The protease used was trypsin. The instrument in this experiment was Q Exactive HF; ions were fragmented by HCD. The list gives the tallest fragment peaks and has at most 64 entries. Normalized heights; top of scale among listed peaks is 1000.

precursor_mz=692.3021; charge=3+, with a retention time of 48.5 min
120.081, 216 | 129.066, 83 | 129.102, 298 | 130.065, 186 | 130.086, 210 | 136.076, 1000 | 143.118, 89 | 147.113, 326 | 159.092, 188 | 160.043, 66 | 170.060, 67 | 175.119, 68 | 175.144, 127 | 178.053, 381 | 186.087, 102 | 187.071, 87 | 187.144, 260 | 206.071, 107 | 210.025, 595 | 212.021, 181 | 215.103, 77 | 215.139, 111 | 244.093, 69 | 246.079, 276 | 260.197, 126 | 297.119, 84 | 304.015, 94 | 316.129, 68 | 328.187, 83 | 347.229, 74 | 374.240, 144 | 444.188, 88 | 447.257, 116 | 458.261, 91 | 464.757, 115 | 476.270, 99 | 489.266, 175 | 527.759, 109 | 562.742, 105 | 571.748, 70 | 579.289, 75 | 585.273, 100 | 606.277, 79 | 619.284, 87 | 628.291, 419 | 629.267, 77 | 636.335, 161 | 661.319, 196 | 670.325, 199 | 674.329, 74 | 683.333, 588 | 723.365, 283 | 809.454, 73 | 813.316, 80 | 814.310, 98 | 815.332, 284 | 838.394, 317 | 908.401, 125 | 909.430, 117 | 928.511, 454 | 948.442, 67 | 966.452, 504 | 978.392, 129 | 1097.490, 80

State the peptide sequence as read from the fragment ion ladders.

A neutral mass of 2073.884 Da follows from the precursor at m/z 692.3021 with charge 3+.

Here is the y series, read from the C-terminus and starting from water plus a proton (19.018):
y1 147.113: +128.095 = K
y2 260.197: +113.084 = L/I
y3 374.240: +114.043 = N
y4 489.266: +115.026 = D
y5 636.335: +147.069 = F
y6 723.365: +87.030 = S
y7 838.394: +115.029 = D
y8 909.430: +71.036 = A
y9 966.452: +57.022 = G
y10 1097.490: +131.038 = M
Last y ion to MH+: 977.40 = a gap, left open

The b series goes from the N-terminus, and its starting value is a proton (1.007):
b2 316.129: +315.122 = a gap that fits E + W (order open)
b3 444.188: +128.059 = Q
b5 629.267: +185.079 = a gap that fits A + N, or G + Q (order open)
b? 815.332: +186.065 = a gap that fits W, or A + D, or E + G (order open)
b? 978.392: +163.060 = Y

Together the steps give [315.122]Q[185.079][186.065]YMGADSFDNLK, with each open stretch written as its mass. L stands for leucine or isoleucine, which have the same mass.

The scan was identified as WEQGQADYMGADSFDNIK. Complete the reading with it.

Gap 315.122 -> WE (315.122)
Gap 185.079 -> GQ (185.080)
Gap 186.065 -> AD (186.064)
Peptide mass: 2073.874 Da (calculated).

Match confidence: 99%
Matched peaks: 136.076: imm Y, 966.452: y9, 147.113: y1, 838.394: y7, 129.102: y1-H2O, 815.332: b7, 723.365: y6, 120.081: imm F, 130.086: y1-NH3, 159.092: imm W, 489.266: y4, 636.335: y5, 374.240: y3, 978.392: b8, 260.197: y2, 909.430: y8, 444.188: b3, 1097.490: y10, 629.267: b5, 244.093: internal GAD, 316.129: b2, 948.442: y9-H2O